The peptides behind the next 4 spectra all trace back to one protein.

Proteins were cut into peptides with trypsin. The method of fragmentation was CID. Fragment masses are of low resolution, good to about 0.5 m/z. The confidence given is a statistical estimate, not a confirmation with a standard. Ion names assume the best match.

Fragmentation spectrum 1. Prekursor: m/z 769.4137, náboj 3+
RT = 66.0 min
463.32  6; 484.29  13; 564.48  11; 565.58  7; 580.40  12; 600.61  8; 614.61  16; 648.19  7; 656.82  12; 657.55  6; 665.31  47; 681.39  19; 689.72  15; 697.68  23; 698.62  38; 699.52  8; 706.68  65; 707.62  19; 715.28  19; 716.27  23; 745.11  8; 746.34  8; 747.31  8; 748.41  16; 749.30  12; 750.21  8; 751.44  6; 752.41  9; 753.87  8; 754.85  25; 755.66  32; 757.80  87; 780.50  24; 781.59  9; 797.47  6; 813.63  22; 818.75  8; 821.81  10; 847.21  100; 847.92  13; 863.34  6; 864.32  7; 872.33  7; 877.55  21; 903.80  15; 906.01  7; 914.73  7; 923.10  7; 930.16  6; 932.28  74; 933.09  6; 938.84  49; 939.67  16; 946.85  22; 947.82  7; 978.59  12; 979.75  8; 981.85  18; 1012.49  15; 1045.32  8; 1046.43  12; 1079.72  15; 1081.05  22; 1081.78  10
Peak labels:
463.32 y4
564.48 y5 +T
877.55 y8 +IVT
978.59 y9 +T
1079.72 y10 +T
938.84 y17++
1012.49 y18++ +M(ox)
657.55 b6
813.63 b7 +R
614.61 b11++
821.81 b15++
872.33 b16++ +T
1045.32 b19++ +TNM
1081.05 b20++ +A
706.68 b13-H2O++
665.31 y6 or b12++
Peptide call: LGLM(ox)PERPAFVTTIVTTNMAK
Conf.: 0.99

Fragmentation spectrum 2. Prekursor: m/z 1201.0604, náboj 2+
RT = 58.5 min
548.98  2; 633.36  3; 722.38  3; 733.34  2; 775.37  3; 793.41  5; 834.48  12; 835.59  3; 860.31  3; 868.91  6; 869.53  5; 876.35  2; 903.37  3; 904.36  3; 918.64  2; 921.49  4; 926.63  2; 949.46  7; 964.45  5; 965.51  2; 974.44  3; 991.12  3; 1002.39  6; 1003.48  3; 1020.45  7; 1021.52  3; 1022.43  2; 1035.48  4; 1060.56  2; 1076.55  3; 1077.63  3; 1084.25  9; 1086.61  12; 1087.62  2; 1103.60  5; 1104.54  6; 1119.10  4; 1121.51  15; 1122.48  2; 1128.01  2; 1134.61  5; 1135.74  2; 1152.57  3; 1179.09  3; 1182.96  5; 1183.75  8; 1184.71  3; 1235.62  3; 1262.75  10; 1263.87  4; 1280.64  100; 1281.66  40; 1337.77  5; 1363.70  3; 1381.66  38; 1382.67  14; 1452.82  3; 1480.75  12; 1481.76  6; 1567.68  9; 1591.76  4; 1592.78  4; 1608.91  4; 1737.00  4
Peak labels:
733.34 y7
834.48 y8 +T
949.46 y9 +D
1086.61 y10 +H
1183.75 y11 +P
1280.64 y12 +P
1381.66 y13 +T
1480.75 y14 +V
1608.91 y15 +Q
1737.00 y17 +GA
868.91 y17++
926.63 y18++ +D
991.12 y19++ +E
1084.25 y20++ +W
722.38 b6
793.41 b7 +A
921.49 b8 +Q
1020.45 b9 +V
1121.51 b10 +T
1567.68 b14
1262.75 y12-H2O
1363.70 y13-H2O
1591.76 y15-NH3
775.37 b7-H2O
903.37 b8-H2O
1002.39 b9-H2O
1103.60 b10-H2O
1104.54 b10-NH3
835.59 y8 isotope
1021.52 b9 isotope
1087.62 y10 isotope
1122.48 b10 isotope
1184.71 y11 isotope
1263.87 y12-H2O isotope
1281.66 y12 isotope
1382.67 y13 isotope
1481.76 y14 isotope
1592.78 y15-NH3 isotope
Peptide call: AYWEDGAQVTPPHDTGIMDAVK
Conf.: 0.99

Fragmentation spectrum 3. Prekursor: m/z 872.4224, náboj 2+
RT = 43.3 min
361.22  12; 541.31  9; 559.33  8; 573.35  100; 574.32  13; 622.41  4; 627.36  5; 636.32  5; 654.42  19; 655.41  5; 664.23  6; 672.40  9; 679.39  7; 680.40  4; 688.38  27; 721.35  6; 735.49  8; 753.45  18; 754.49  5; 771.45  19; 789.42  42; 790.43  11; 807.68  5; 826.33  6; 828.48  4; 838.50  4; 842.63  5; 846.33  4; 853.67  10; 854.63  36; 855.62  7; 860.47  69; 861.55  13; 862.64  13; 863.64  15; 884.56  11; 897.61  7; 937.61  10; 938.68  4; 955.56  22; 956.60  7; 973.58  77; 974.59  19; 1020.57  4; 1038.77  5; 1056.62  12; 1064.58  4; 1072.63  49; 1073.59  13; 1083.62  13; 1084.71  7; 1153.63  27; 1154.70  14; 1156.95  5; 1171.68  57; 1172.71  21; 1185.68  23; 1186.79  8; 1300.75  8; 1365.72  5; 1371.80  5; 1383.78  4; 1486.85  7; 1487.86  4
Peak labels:
361.22 y3 +ADR
573.35 y5 +PD
688.38 y6 +D
789.42 y7 +T
860.47 y8 +A
973.58 y9 +L
1072.63 y10 +V
1185.68 y11 +I
1300.75 y12 +D
1371.80 y13 +A
1486.85 y14 +D
559.33 b5
672.40 b6 +I
771.45 b7 +V
884.56 b8 +L
955.56 b9 +A
1056.62 b10 +T
1171.68 b11 +D
1383.78 b13 +PD
541.31 b5-H2O
654.42 b6-H2O
753.45 b7-H2O
937.61 b9-H2O
1153.63 b11-H2O
1365.72 b13-H2O
863.64 p-H2O++
574.32 y5 isotope
790.43 y7 isotope
861.55 y8 isotope
974.59 y9 isotope
1073.59 y10 isotope
1154.70 b11-H2O isotope
1172.71 b11 isotope
1186.79 y11 isotope
1487.86 y14 isotope
Peptide call: EKDADIVLATDPDADR
Conf.: 0.99

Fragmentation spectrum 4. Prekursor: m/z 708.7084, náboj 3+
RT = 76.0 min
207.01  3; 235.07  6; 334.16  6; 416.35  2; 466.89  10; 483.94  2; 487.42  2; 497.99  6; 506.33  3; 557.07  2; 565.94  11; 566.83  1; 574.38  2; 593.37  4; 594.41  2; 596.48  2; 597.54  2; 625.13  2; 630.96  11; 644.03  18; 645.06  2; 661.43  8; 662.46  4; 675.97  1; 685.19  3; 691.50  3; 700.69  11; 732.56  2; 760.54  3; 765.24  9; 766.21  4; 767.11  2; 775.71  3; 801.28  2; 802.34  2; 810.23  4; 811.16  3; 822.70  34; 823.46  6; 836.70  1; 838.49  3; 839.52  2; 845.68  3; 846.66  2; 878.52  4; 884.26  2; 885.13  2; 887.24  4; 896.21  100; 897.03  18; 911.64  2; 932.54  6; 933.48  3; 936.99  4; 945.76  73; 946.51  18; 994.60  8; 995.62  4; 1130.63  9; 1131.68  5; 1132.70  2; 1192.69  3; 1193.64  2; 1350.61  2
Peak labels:
506.33 y4
593.37 y5 +S
932.54 y8 +PEL
466.89 y8++
1130.63 y10 +PT
565.94 y10++
644.03 y11++ +R
700.69 y12++ +L
765.24 y13++ +E
822.70 y14++ +D
896.21 y15++ +F
945.76 y16++ +V
630.96 y16+++
235.07 b2 +AY
334.16 b3 +V
838.49 b7
994.60 b8 +R
497.99 b8++
1192.69 b10 +PT
691.50 y12-H2O++
594.41 y5 isotope
839.52 b7 isotope
933.48 y8 isotope
995.62 b8 isotope
1131.68 y10 isotope
1193.64 b10 isotope
Peptide call: AYVFDELRPTPELSFALR
Conf.: 0.99

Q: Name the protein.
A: Phosphoglucomutase (SAMN02745229_04039, A0A1M6G7G0, Butyrivibrio fibrisolvens).

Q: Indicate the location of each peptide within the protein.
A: AYVFDELRPTPELSFALR (118-135), AYWEDGAQVTPPHDTGIMDAVK (159-180), EKDADIVLATDPDADR (297-312), LGLMPERPAFVTTIVTTNMAK (348-368).

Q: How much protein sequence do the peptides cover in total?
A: The covered part amounts to 77 of 580 residues (13%).